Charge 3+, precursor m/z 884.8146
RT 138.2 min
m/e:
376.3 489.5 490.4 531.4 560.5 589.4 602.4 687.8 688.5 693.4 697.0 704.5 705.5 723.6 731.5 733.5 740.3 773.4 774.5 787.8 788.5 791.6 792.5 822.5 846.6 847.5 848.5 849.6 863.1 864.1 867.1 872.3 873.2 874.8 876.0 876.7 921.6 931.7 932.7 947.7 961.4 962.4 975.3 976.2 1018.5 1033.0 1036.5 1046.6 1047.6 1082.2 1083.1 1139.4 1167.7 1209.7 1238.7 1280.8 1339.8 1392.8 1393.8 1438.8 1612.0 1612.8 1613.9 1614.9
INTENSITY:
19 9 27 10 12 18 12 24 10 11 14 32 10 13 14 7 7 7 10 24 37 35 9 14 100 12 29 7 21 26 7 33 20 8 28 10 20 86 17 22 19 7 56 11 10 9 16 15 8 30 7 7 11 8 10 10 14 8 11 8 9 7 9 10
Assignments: 376.3 y1, 490.4 y2, 589.4 y3, 704.5 y4, 791.6 y5, 874.8 y14(2+), 693.4 b5, 1018.5 b8, 1392.8 b11, 697.0 b11(2+), 740.3 b12(2+), 846.6 b14(2+), 931.7 b16(2+), 975.3 b17(2+), 1033.0 b18(2+), 1082.2 b19(2+), 1139.4 b20(2+), 773.4 y5-18, 774.5 y5-17, 731.5 b12-18(2+), 687.8 y11(2+) or b11-18(2+), 705.5 y4+i, 792.5 y5+i
Best hit: (+229.16)-GGSVYPDIC(+57.02)TISLVAVSDVNK(+229.16) (99%)
Mods: a TMT 6/10/11-plex tag on the N-terminus, carbamidomethylation on C9 and a TMT 6/10/11-plex tag on K21
Monoisotopic mass: 2651.4246 Da
Precursor error: -1.0 ppm
Explained intensity: 48%
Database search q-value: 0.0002
Protein's organism: Homo sapiens
Precursor neutral mass: 2651.422 Da
Order not shown by the fragments: G1-Y5, P6-D7, C9-I11, L13-V14, A15-V16

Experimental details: The biological source of the sample is Homo sapiens. Digestion was done with trypsin. Instrument: Orbitrap Fusion Lumos (fragmentation by CID). Fragment tolerance: 0.5 m/z.